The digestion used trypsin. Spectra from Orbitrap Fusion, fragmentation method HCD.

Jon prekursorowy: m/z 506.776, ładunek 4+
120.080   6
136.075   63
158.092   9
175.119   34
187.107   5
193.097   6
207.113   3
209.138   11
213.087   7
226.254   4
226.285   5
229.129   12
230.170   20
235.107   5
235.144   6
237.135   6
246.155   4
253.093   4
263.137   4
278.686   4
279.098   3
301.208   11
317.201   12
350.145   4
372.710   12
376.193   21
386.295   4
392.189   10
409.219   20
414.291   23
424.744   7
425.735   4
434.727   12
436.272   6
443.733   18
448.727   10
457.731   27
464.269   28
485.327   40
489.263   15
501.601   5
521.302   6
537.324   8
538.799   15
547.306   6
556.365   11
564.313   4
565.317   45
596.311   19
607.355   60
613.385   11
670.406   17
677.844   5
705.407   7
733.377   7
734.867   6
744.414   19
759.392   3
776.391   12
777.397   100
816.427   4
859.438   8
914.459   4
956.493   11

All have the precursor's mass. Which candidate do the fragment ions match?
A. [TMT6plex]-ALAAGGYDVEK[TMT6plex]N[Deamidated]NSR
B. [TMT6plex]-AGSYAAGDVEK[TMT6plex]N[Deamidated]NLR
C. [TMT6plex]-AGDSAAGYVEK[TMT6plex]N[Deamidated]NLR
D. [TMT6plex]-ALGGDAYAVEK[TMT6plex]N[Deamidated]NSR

A - [TMT6plex]-ALAAGGYDVEK[TMT6plex]N[Deamidated]NSR. Number of matched b and y ions: 14 for A, 2 for B, 3 for C and 8 for D.

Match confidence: 98%
Peaks accounted for:
imm Y	136.08
y1-NH3	158.09
y1	175.12
whole tag	230.17
b1	301.21
y3	376.19
a2	386.30
b2	414.29
y5++	424.74
b3	485.33
y6++	489.26
y7++	538.80
b4	556.37
y8++	596.31
b5	613.39
b6	670.41
y9++	677.84
y11++	734.87